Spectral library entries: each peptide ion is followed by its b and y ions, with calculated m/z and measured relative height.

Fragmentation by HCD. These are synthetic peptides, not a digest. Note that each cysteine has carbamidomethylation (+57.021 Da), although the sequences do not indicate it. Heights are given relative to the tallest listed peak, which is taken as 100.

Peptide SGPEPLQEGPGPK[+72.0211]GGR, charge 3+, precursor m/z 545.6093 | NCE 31
145.061 | 11 = b2; 175.119 | 49 = y1; 232.140 | 1 = y2; 242.114 | 18 = b3; 289.162 | 42 = y3; 293.669 | 66 = y5 2+
322.180 | 13 = y6 2+; 370.706 | 100 = y7 2+; 399.217 | 43 = y8 2+; 463.738 | 4 = y9 2+; 468.209 | 9 = b5; 489.278 | 26 = y4
527.767 | 2 = y10 2+; 581.293 | 19 = b6; 586.331 | 88 = y5; 632.836 | 17 = y12 2+; 643.352 | 58 = y6; 697.357 | 1 = y13 2+
702.344 | 1 = b14 2+; 709.352 | 7 = b7; 740.405 | 66 = y7; 774.394 | 5 = y15 2+; 797.426 | 34 = y8; 838.394 | 6 = b8
895.416 | 11 = b9; 926.469 | 32 = y9; 1049.490 | 1 = b11; 1054.528 | 2 = y10; 1167.612 | 5 = y11

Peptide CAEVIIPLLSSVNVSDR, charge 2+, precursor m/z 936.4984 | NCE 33
175.119 | 22 = y1; 377.178 | 2 = y3; 590.289 | 2 = y5; 593.825 | 5 = y11 2+; 689.358 | 2 = y6; 776.390 | 4 = y7
863.422 | 12 = y8; 976.506 | 7 = y9; 1089.590 | 2 = y10; 1186.643 | 100 = y11; 1299.727 | 12 = y12; 1412.811 | 4 = y13

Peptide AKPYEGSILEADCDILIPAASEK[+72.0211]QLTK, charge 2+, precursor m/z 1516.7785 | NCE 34
248.160 | 4 = y2; 361.245 | 6 = y3; 489.303 | 6 = y4; 689.419 | 6 = y5; 846.436 | 4 = b8; 905.494 | 7 = y7
959.520 | 3 = b9; 976.531 | 5 = y8; 1047.568 | 4 = y9; 1088.562 | 4 = b10; 1144.621 | 100 = y10; 1257.705 | 10 = y11
1274.626 | 4 = b12; 1370.789 | 4 = y12; 1483.873 | 4 = y13

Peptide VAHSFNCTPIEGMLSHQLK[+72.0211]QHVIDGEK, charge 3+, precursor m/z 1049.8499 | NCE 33
147.113 | 20 = y1; 171.113 | 4 = b2; 276.155 | 5 = y2; 308.172 | 100 = b3; 333.177 | 70 = y3; 395.204 | 36 = b4
448.204 | 57 = y4; 542.272 | 11 = b5; 561.288 | 48 = y5; 656.315 | 15 = b6; 660.356 | 26 = y6; 752.399 | 17 = y12 2+
795.915 | 12 = y13 2+; 797.415 | 37 = y7; 852.457 | 10 = y14 2+; 925.474 | 15 = y8; 946.488 | 9 = y16 2+; 1011.010 | 8 = y17 2+
1116.078 | 39 = y19 2+; 1125.590 | 29 = y9; 1166.602 | 5 = y20 2+; 1238.674 | 30 = y10; 1313.594 | 8 = b12; 1366.733 | 15 = y11
1503.791 | 14 = y12; 1590.823 | 24 = y13; 1703.907 | 8 = y14